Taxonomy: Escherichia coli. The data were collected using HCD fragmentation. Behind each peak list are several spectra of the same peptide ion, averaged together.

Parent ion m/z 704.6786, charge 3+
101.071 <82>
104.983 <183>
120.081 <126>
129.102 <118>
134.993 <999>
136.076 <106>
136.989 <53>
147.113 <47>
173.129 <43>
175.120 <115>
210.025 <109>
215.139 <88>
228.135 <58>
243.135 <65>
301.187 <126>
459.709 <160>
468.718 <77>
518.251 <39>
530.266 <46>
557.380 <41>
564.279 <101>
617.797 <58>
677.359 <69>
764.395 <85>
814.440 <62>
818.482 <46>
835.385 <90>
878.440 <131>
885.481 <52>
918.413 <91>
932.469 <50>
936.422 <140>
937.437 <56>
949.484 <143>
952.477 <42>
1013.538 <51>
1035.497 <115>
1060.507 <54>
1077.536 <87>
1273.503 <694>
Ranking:
1) M[Oxidation]TRPGEFTVQANSIEM[Oxidation]IR 0.99
Explained intensity: 42%
Source protein: Penicillin-binding protein 1B (mrcB, P02919)
Location: 139-156
Stretches of unproven order: M1-T2, R3-F7, E15-I17
Annotation: 175.12 = y1 +R, 564.28 = y4 +EM[Oxidation]I, 677.36 = y5 +I, 764.40 = y6 +S, 878.44 = y7 +N, 949.48 = y8 +A, 1077.54 = y9 +Q, 932.47 = y16^2+, 835.39 = b7, 936.42 = b8 +T, 468.72 = b8^2+, 1035.50 = b9 +V, 518.25 = b9^2+, 617.80 = b11^2+ +QA, 814.44 = y7-64, 885.48 = y8-64, 1013.54 = y9-64, 1060.51 = y9-17, 530.27 = y9-18^2+, 918.41 = b8-18, 459.71 = b8-18^2+, 101.07 = immonium Q, 120.08 = immonium F, 937.44 = b8 M+1